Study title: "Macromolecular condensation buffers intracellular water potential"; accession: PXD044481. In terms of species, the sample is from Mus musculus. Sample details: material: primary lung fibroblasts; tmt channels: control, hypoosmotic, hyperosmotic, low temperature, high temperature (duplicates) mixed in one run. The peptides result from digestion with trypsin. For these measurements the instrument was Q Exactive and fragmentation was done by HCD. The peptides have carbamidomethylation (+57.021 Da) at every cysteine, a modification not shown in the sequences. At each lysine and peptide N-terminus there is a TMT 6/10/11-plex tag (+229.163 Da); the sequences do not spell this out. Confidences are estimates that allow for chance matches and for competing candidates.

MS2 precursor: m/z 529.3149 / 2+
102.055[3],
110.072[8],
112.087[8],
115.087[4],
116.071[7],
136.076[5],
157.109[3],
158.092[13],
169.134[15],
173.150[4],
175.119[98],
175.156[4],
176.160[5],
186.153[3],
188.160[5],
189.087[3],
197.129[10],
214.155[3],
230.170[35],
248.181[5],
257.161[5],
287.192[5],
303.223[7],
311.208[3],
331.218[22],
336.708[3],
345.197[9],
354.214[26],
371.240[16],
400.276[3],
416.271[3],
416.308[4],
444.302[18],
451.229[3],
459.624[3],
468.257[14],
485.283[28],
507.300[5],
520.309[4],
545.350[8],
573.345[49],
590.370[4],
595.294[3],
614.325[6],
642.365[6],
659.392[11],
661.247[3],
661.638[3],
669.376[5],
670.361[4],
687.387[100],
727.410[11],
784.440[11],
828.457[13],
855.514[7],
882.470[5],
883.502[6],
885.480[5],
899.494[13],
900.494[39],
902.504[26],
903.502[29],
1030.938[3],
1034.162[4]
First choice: TLENPVR
Confidence: 0.99
Alternatives: none
Molecular formula: C43[13C]4H81N12[15N]O14
Monoisotopic mass: 1056.6130 Da
Protein: Protein transport protein Sec16A (Sec16a, E9QAT4)
Residues: 1019-1025
Taxon: Mus musculus
Neutral mass: 1056.615 Da
Labelled peaks: {"175.119": "y1+ +R", "371.240": "y3+ +PV", "485.283": "y4+ +N", "614.325": "y5+ +E", "727.410": "y6+ +L", "331.218": "b1+ +T", "444.302": "b2+ +L", "573.345": "b3+ +E", "687.387": "b4+ +N", "784.440": "b5+ +P", "883.502": "b6+ +V", "157.109": "y1-H2O+", "158.092": "y1-NH3+", "257.161": "y2-NH3+", "354.214": "y3-NH3+", "468.257": "y4-NH3+", "669.376": "b4-H2O+", "670.361": "b4-NH3+", "303.223": "a1+", "416.308": "a2+", "545.350": "a3+", "659.392": "a4+", "855.514": "a6+", "520.309": "prec-H2O++", "169.134": "int(PV-CO)", "197.129": "int(PV)", "102.055": "imm E", "112.087": "imm R-NH3", "230.170": "whole tag"}